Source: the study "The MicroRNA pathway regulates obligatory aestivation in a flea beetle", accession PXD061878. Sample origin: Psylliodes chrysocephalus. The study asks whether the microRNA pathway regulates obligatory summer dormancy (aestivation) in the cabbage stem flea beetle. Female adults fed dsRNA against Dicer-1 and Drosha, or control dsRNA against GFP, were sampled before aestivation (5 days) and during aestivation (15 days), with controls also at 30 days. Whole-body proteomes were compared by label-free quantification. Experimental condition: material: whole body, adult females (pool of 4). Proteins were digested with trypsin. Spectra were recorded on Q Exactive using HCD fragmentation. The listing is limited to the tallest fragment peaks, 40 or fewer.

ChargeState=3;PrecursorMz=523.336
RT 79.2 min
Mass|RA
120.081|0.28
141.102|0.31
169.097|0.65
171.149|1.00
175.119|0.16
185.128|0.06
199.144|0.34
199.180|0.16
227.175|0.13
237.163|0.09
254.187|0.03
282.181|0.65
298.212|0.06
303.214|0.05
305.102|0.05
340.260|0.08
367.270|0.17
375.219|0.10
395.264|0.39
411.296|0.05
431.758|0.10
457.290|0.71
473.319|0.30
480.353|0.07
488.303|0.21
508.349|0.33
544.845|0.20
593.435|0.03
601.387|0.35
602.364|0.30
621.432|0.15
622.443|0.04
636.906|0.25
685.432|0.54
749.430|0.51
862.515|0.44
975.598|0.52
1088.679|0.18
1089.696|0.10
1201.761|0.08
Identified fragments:
* 175.119 = y1 +R
* 303.214 = y2 +K
* 473.319 = y4 +GL
* 237.163 = y4(2+)
* 602.364 = y5 +E
* 749.430 = y6 +F
* 375.219 = y6(2+)
* 862.515 = y7 +L
* 431.758 = y7(2+)
* 975.598 = y8 +L
* 488.303 = y8(2+)
* 1088.679 = y9 +I
* 544.845 = y9(2+)
* 1201.761 = y10 +L
* 601.387 = y10(2+)
* 636.906 = y11(2+) +A
* 685.432 = y12(2+) +P
* 457.290 = y12(3+)
* 199.144 = b2 +VV
* 171.149 = a2
* 141.102 = internal PA-CO
* 169.097 = internal PA
* 185.128 = internal AL
* 199.180 = internal LI-CO
* 227.175 = internal LI
* 282.181 = internal PAL
* 298.212 = internal ALI
* 340.260 = internal LIL
* 395.264 = internal PALI
* 411.296 = internal ALIL
* 508.349 = internal PALIL
* 621.432 = internal PALILL
* 120.081 = F immonium
Best candidate: VVPALILLFEGLKR
Probability correct: 0.99
Formula: C76H130N18O17
Monoisotopic mass: 1566.9861 Da
Bonds covered: 11 of 13
Species: Psylliodes chrysocephalus
Observed mass: 1566.986 Da